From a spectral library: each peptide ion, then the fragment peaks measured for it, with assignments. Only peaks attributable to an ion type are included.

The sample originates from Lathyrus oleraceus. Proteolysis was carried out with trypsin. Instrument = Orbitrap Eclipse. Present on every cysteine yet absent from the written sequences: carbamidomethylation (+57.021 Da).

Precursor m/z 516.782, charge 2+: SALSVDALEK
[761.40, 1000] [y7]
[86.10, 833] [immonium L/I]
[201.12, 793] [internal LS]
[575.30, 695] [y5]
[131.08, 684] [a2]
[674.37, 459] [y6]
[129.10, 399] [y1-H2O]
[874.48, 325] [y8]
[173.13, 322] [internal LS-CO]
[159.08, 313] [b2]
[460.28, 255] [y4]
[225.12, 215] [internal LE-H2O]
[84.08, 182] [immonium K-NH3]
[389.24, 167] [y3]
[147.11, 164] [y1]
[276.16, 126] [y2]
[272.16, 124] [b3]
[130.09, 119] [y1-NH3]
[341.18, 119] [b4-H2O]
[243.13, 109] [internal LE]
[258.14, 101] [y2-H2O]
[84.04, 85] [immonium E-H2O]
[187.11, 68] [internal SV]
[102.05, 65] [immonium E]
[157.13, 64] [internal AL-CO]
[300.16, 64] [internal DAL]
[743.39, 62] [y7-H2O]
[185.13, 60] [internal AL]
[437.75, 58] [y8++]
[429.20, 58] [internal DALE]
[254.15, 48] [b3-H2O]
[215.14, 45] [internal LE-CO]
[183.11, 45] [internal LS-H2O]
Match confidence: secure, 99%